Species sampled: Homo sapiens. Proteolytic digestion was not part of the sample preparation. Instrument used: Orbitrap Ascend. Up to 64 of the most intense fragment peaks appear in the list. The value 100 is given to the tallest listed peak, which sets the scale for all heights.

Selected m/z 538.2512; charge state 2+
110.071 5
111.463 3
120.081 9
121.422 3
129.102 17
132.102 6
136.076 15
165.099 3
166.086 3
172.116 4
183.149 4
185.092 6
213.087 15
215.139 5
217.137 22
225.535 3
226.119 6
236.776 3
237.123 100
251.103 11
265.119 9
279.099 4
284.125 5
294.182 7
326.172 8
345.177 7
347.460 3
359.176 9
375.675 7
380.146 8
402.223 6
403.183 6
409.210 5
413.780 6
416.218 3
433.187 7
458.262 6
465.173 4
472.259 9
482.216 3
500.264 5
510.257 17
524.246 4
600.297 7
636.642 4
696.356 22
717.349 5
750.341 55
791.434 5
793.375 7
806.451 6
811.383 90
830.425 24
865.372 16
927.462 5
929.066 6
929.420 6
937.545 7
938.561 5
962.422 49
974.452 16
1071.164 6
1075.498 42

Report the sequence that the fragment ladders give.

In neutral form, the 2+ precursor at m/z 538.2512 has a mass of 1074.488 Da.

Here is the y series, read from the C-terminus and starting from water plus a proton (19.018):
y1 166.086: +147.068 = F
y2 294.182: +128.096 = K
y3 409.210: +115.028 = D
y4 510.257: +101.047 = T
y? 696.356: +186.099 = a gap that fits W, or S + V (order open)
y? 811.383: +115.027 = D
y? 974.452: +163.069 = Y
MH+ - last y ion: 101.04 = T

b ladder, read from the N-terminal end, beginning with a proton (1.007):
b2 265.119: +264.112 = a gap that fits T + Y (order open)
b3 380.146: +115.027 = D

These steps get as far as TYD[186.099 Da]TDKF, leaving the gaps open.

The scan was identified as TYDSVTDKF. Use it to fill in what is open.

186.099: SV, 186.100 by calculation
Whole peptide: calculated 1074.487 Da, measured 1074.488.

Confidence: 99%
Peak identities: 120.081 = Imm-F | 136.076 = Imm-Y | 166.086 = y1 | 237.123 = a2 | 265.119 = b2 | 294.182 = y2 | 345.177 = internal TDK | 380.146 = b3 | 403.183 = internal DSVT | 409.210 = y3 | 510.257 = y4 | 696.356 = y6 | 793.375 = y7-H2O | 811.383 = y7 | 974.452 = y8 | 1075.498 = p